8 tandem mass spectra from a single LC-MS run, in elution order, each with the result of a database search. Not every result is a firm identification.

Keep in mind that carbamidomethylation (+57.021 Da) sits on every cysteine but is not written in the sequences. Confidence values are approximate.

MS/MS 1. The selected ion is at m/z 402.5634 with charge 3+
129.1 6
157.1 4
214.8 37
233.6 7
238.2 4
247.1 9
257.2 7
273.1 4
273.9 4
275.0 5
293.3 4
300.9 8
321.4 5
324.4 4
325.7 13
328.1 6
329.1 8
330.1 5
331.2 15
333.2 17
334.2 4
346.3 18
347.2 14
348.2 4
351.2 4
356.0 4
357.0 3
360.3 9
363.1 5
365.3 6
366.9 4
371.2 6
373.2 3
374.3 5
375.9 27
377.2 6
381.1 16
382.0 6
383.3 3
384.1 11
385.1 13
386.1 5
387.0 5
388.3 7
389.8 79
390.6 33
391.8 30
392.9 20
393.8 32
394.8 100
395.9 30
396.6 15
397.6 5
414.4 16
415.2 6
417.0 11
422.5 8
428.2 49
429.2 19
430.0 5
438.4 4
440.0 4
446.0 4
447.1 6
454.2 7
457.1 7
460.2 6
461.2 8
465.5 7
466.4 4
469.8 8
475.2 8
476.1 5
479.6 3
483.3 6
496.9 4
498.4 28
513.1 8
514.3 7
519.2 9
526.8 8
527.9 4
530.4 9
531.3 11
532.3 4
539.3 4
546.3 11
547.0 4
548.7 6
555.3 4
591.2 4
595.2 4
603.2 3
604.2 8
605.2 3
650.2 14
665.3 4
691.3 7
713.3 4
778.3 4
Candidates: no confident match
Measured neutral mass: 1204.668 Da

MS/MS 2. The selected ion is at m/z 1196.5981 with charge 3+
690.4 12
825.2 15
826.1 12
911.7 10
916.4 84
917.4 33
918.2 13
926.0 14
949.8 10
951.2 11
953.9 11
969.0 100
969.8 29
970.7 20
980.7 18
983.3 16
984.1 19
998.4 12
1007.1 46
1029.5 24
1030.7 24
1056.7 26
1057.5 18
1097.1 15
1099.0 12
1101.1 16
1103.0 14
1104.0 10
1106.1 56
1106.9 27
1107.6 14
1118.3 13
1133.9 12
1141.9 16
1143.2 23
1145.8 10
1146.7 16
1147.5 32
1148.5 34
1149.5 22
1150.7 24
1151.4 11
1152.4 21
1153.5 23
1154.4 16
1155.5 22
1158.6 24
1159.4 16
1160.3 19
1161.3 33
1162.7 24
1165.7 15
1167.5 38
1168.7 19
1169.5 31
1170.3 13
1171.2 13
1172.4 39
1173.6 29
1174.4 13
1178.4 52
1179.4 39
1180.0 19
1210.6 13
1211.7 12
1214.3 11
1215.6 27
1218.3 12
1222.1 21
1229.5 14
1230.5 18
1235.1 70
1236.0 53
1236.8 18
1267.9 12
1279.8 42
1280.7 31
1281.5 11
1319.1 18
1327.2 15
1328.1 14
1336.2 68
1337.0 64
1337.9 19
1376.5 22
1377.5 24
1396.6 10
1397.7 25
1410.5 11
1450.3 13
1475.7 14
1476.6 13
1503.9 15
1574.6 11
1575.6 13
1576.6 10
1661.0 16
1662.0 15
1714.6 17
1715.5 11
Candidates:
1) HEGSVATIGVTDHAQSHLGDVVFAELPEGGTVTAGK isolated at M+1, probability 90%
Monoisotopic mass: 3585.7700 Da | Bond coverage: 10 of 35 | Measured neutral mass: 3586.772 Da (M+1 peak)
Annotation:
- y8, 690.4
- y10, 916.4
- y10 M+1, 917.4
- b20 2+, 1007.1
- y11, 1029.5
- b21 2+, 1056.7
- b22 2+, 1106.1
- y12, 1158.6
- y12 M+1, 1159.4
- b12, 1167.5
- y24 2+, 1210.6
- y13, 1229.5
- b25 2+, 1279.8
- b26 2+, 1336.2
- y15, 1475.7
- y15 M+1, 1476.6
- y34 2+, 1661.0

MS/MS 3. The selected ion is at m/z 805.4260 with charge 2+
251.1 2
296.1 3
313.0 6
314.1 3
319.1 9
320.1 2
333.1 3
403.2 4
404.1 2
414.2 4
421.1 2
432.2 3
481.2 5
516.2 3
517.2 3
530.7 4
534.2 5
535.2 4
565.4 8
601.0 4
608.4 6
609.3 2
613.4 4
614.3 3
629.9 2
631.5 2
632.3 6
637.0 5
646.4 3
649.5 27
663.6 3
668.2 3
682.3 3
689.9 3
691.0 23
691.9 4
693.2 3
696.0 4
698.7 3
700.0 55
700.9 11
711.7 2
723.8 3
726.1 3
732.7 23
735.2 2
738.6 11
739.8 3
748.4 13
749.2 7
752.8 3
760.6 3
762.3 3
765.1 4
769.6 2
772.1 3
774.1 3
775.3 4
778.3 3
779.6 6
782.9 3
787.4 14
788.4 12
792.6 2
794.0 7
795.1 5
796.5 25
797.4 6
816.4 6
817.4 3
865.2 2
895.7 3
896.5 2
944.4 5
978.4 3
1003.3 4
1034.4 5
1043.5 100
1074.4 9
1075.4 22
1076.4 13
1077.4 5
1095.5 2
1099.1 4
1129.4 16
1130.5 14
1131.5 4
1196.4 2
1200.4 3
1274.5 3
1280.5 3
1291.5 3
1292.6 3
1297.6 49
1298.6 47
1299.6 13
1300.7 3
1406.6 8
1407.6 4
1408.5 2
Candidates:
1) NPTPAPTDALSLLN(deam)GK, probability 98%
Monoisotopic mass: 1608.8359 Da | Bond coverage: 11 of 15 | Measured neutral mass: 1608.837 Da
Annotation:
- b3-NH3, 296.1
- b3, 313.0
- y3, 319.1
- y4-H2O, 414.2
- y4, 432.2
- b5, 481.2
- y11 2+, 565.4
- y6, 632.3
- y13 2+, 649.5
- y14-H2O 2+, 691.0
- y14 2+, 700.0
- y15 2+, 748.4
- parent-H2O 2+, 796.5
- y8, 816.4
- y8 M+1, 817.4
- b9, 865.2
- b10, 978.4
- y11, 1129.4
- y12, 1200.4
- b13-NH3, 1274.5
- b13, 1291.5
- y13, 1297.6
- y13 M+1, 1298.6
- b14, 1406.6
- b14 M+1, 1407.6

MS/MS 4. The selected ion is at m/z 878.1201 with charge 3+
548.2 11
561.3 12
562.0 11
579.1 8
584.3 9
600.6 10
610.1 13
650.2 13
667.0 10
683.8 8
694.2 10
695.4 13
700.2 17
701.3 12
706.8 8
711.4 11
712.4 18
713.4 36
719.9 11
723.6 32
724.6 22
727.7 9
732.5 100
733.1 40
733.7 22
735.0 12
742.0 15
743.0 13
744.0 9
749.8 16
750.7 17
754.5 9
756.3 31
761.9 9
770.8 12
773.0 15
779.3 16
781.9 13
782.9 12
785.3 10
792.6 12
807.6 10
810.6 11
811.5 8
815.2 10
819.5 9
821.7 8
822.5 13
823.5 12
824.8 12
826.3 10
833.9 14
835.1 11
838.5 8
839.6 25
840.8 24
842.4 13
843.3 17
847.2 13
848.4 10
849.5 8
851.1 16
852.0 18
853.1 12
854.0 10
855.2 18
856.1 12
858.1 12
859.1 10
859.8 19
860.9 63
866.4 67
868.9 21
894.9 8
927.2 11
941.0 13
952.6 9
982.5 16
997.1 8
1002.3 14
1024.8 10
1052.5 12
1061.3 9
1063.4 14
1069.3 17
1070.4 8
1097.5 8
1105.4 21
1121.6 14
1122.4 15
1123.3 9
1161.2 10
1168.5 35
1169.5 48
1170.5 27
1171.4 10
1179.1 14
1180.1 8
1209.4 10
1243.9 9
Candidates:
1) VIEEVLKEEVPEGAQTTENLFEK isolated at M+1, probability 95%
Monoisotopic mass: 2630.3327 Da | Bond coverage: 6 of 22 | Measured neutral mass: 2631.338 Da (M+1 peak)
Annotation:
- y5, 650.2
- y12 2+, 683.8
- y13 2+, 732.5
- b14 2+, 761.9
- y6, 779.3
- y14 2+, 781.9
- b17 2+, 927.2
- b10, 1168.5
- b21-H2O 2+, 1169.5

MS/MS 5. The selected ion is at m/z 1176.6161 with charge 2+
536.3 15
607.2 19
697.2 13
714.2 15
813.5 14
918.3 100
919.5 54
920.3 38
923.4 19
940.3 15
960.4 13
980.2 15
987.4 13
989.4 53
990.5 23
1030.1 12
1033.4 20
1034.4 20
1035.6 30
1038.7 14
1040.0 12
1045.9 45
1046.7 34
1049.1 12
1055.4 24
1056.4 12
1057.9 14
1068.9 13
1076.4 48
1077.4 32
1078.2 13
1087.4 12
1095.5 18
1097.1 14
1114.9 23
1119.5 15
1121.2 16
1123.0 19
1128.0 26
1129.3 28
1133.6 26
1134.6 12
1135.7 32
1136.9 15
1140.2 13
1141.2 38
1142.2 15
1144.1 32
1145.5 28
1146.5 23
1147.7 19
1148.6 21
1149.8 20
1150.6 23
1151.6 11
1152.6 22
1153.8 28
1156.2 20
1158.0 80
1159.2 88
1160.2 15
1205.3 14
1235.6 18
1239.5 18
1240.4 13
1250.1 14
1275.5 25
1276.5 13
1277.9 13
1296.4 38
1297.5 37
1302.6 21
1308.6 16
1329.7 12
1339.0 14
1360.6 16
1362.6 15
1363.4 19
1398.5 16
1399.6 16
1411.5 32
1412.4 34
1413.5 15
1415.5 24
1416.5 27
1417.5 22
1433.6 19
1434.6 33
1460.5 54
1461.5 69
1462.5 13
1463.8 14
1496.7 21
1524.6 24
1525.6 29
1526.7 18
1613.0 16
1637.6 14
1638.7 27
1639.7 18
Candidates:
1) STANIQVIIDGYSAPLTAGNFAK isolated at M+1, probability 95%
Monoisotopic mass: 2350.2169 Da | Bond coverage: 9 of 22 | Measured neutral mass: 2351.218 Da (M+1 peak)
Annotation:
- y6, 607.2
- b7-NH3 or y14-H2O 2+, 697.2
- b7, 714.2
- y9, 918.3
- y9 M+1, 919.5
- b9-NH3, 923.4
- y10, 989.4
- y10 M+1, 990.5
- b10, 1055.4
- b10 M+1, 1056.4
- y11, 1076.4
- y11 M+1, 1077.4
- b11-NH3, 1095.5
- y12, 1239.5
- y12 M+1, 1240.4
- b12, 1275.5
- b12 M+1, 1276.5
- y13, 1296.4
- y13 M+1, 1297.5
- b13, 1362.6
- y14, 1411.5
- y14 M+1, 1412.4
- b14-NH3, 1416.5
- b14-NH3 M+1, 1417.5
- b14, 1433.6
- y15, 1524.6
- y16, 1637.6

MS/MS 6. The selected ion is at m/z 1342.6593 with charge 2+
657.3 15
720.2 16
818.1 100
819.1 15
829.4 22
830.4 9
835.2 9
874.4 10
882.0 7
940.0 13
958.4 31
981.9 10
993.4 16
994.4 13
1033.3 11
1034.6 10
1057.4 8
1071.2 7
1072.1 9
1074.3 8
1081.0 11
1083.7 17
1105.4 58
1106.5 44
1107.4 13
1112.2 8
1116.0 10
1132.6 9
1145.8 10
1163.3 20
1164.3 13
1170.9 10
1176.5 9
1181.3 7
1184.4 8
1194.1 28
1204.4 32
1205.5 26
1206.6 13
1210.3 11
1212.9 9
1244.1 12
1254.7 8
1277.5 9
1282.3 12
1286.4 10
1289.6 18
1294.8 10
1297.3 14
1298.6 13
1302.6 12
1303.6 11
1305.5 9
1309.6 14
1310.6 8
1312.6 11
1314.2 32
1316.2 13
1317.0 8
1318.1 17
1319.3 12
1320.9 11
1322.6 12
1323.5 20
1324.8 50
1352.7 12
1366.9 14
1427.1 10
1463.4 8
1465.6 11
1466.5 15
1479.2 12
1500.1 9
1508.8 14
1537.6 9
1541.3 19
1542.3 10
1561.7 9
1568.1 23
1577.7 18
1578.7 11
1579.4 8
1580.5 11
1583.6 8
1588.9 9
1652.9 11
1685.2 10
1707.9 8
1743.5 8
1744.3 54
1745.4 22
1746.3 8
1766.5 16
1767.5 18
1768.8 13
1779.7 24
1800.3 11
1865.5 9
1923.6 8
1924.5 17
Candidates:
1) FALADAGDGVDDANFVFETANAAILR isolated at M+1, probability 85%
Monoisotopic mass: 2682.2926 Da | Bond coverage: 8 of 25 | Measured neutral mass: 2683.304 Da (M+1 peak)
Annotation:
- y6, 657.3
- b9, 818.1
- b9 M+1, 819.1
- y8, 829.4
- y8 M+1, 830.4
- y9, 958.4
- y21-H2O 2+, 1074.3
- y10, 1105.4
- y10 M+1, 1106.5
- y23 2+, 1176.5
- y11, 1204.4
- y11 M+1, 1205.5
- y13, 1465.6

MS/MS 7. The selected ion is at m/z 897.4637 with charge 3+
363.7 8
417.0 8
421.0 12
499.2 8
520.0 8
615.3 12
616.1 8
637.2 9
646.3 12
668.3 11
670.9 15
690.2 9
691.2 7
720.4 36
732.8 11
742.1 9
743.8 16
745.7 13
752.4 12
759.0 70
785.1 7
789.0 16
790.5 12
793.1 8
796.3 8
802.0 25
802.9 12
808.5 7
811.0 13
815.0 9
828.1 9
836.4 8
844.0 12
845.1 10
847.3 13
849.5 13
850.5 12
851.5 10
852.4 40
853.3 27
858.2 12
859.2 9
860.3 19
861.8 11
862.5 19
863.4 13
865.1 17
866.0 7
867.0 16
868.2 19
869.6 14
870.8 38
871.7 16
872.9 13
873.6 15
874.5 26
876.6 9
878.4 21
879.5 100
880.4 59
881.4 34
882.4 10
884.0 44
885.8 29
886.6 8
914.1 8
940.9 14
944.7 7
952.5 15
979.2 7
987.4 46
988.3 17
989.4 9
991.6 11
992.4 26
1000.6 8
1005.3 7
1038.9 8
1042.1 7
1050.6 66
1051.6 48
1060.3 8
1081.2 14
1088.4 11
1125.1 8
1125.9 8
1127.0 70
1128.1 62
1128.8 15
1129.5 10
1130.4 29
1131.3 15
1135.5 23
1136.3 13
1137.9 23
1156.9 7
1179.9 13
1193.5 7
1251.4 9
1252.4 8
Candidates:
1) VLIDNIEDFAPIVYTPTVGLVCQN, probability 85%
Monoisotopic mass: 2689.3673 Da | Bond coverage: 8 of 23 | Measured neutral mass: 2689.369 Da | Specificity: one end was not made by the enzyme
Annotation:
- y3, 421.0
- y4, 520.0
- y5-H2O, 615.3
- b6, 668.3
- b12 2+, 670.9
- y6, 690.2
- b13 2+, 720.4
- b14 2+, 802.0
- b15 2+, 852.4
- y9, 987.4
- y9 M+1, 988.3
- y10, 1088.4
- y11, 1251.4
- y11 M+1, 1252.4

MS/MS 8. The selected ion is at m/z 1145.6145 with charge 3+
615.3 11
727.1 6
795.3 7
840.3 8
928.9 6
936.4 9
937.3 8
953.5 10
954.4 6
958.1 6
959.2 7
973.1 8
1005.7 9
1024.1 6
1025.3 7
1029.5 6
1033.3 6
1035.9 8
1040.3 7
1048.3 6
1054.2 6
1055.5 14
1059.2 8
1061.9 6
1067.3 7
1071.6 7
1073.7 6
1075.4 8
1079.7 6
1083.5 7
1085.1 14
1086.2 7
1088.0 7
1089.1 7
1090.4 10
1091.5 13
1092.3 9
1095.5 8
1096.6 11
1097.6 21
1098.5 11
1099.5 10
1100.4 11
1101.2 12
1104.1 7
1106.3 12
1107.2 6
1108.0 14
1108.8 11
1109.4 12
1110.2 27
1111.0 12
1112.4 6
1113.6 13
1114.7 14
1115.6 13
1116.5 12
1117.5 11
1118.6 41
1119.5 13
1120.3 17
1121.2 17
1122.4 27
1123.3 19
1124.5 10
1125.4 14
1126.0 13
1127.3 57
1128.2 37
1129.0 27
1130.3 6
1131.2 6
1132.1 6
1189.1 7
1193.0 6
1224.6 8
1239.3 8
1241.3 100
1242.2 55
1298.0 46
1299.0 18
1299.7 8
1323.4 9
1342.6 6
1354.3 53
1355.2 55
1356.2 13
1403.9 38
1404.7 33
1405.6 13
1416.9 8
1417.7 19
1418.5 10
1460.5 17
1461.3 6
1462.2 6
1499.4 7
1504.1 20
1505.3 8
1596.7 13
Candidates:
1) LEGQSLVLIPLADLVNHSPLITAEDYAWEVK isolated at M+1, probability 85%
Monoisotopic mass: 3432.8181 Da | Bond coverage: 11 of 30 | Measured neutral mass: 3433.822 Da (M+1 peak)
Annotation:
- y5-NH3, 615.3
- y6, 795.3
- b8, 840.3
- b9, 953.5
- b9 M+1, 954.4
- b20 2+, 1055.5
- y19 2+, 1100.4
- b21 2+, 1112.4
- y22 2+, 1241.3
- y23 2+, 1298.0
- y24 2+, 1354.3
- y25 2+, 1403.9
- y26 2+, 1460.5
- y27 2+, 1504.1
- y29 2+, 1596.7

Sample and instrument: Cleavage enzyme: trypsin. Precursor fragmentation: CID. Fragment masses are of low resolution, good to about 0.5 m/z.